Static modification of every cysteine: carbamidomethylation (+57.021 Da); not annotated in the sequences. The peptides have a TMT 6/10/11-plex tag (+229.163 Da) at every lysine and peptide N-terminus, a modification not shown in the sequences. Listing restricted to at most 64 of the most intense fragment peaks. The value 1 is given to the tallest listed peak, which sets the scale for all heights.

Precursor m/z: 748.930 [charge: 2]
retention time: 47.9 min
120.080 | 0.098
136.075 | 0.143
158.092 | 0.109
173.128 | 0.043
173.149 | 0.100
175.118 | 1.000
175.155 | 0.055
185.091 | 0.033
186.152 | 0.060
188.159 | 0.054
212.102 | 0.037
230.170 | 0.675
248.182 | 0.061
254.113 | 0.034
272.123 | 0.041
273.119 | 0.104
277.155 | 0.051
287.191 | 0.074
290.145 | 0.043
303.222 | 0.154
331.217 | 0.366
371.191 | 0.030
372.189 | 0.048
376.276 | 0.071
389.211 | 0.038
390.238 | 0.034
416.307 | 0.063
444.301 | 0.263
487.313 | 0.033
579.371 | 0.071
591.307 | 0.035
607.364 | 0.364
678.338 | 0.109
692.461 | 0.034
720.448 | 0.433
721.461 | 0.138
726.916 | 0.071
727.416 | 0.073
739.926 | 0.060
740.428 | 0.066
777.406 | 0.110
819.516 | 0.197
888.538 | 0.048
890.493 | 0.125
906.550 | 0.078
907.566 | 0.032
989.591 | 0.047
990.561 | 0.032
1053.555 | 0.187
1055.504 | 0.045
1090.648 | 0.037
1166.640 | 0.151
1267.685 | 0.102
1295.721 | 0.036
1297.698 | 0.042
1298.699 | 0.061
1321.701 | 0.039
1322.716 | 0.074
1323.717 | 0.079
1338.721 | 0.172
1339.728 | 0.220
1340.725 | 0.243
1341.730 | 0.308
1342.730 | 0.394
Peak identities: 175.118 y1 +R | 290.145 y2 +D | 389.211 y3 +V | 591.307 y5 +TT | 678.338 y6 +S | 777.406 y7 +V | 890.493 y8 +L | 1053.555 y9 +Y | 1166.640 y10 +L | 331.217 b1 +T | 444.301 b2 +L | 607.364 b3 +Y | 720.448 b4 +L | 819.516 b5 +V | 906.550 b6 +S | 158.092 y1-17 | 273.119 y2-17 | 372.189 y3-17 | 888.538 b6-18 | 989.591 b7-18 | 303.222 a1 | 416.307 a2 | 579.371 a3 | 739.926 parent-18^2+ | 277.155 internal-LY | 390.238 internal-LYL | 136.075 imm(Y) | 230.170 cleaved tag | 740.428 parent-18^2+ isotope
Potential peptides:
1. TLYLVSTTVDR, probability 99%
Mods: only the fixed ones
Calculated mass: 1495.8449 Da
Intensity explained: 63%
Bond coverage: 9 of 10
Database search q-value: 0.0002
Source protein: Maestro heat-like repeat-containing protein family member 1 (MROH1, Q8NDA8)
Position in protein: 469-479
Stretches of unproven order: none

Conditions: Sample source (organism): Homo sapiens. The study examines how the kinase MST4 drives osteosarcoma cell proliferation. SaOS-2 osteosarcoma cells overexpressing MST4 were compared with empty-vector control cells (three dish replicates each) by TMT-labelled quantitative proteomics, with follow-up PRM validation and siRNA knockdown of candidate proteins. Sample conditions: strain: SaOS-2; material: osteosarcoma cells; tmt mix: MST4 overexpression and empty vector control, three replicates each. Proteolysis was carried out with trypsin. Fragmentation: HCD; instrument: Orbitrap Fusion.